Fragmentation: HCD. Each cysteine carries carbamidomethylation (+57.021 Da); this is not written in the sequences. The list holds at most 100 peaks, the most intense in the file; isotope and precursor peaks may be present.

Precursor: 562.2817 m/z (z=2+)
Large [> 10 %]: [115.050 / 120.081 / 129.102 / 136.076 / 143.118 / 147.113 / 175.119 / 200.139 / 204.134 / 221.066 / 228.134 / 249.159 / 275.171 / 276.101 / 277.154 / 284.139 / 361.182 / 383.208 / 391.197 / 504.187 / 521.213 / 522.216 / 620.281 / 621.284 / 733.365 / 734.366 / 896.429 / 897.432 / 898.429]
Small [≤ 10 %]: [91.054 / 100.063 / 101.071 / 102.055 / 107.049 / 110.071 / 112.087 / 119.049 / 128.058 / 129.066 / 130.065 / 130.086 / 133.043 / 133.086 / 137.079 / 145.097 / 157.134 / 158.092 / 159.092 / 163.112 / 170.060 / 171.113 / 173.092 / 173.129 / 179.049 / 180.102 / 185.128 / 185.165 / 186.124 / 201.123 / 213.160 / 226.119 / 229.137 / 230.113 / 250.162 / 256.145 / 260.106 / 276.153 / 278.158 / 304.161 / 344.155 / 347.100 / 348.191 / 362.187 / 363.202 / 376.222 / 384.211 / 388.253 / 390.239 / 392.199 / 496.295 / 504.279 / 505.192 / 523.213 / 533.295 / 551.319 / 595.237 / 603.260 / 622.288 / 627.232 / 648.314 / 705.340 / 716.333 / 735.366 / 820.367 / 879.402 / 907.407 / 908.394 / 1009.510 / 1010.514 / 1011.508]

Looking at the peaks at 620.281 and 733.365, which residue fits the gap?
The separation is 113.084, consistent with leucine or isoleucine (L/I) at residue mass 113.084.

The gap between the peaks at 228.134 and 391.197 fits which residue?
The residue mass of tyrosine (Y) is 163.063, which matches the gap of 163.063.

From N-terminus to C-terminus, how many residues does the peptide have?
It contains 9 residues.

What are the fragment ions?
imm. Y	136.08
b2	228.13
y5	620.28
y6	733.37
y7	896.43
y4	521.21
int. LY-CO	249.16
b3	391.20
y6 M+1	734.37
y7 M+1	897.43
y5 M+1	621.28
b1	115.05
y1	175.12
int. LY	277.15
y3	361.18
a2	200.14
y4 M+1	522.22
y7 M+2	898.43
y4-NH3	504.19
b2 M+1	229.14
y6 M+2	735.37
b4	504.28
a3	363.20
y8	1009.51
b3 M+1	392.20
imm. Y M+1	137.08
y5 M+2	622.29
int. LY-CO M+1	250.16
y8 M+1	1010.51
int. CGE	347.10
int. LV-CO	185.17
y3-NH3	344.16
y5-NH3	603.26
int. LYL	390.24
imm. C(cam)	133.04
y1-NH3	158.09
imm. E	102.06
y2	304.16
y4-NH3 M+1	505.19
int. LY M+1	278.16
imm. R-NH3	112.09
int. VC	260.11
y6-NH3	716.33
int. YLV	376.22
int. LV	213.16
y3 M+1	362.19
y7-NH3	879.40

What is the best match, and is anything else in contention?
[Carbamyl]-ALYLVCGER
Conf.: 99%

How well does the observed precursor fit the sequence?
A theoretical m/z of 562.2819 puts the error at -0.3 ppm.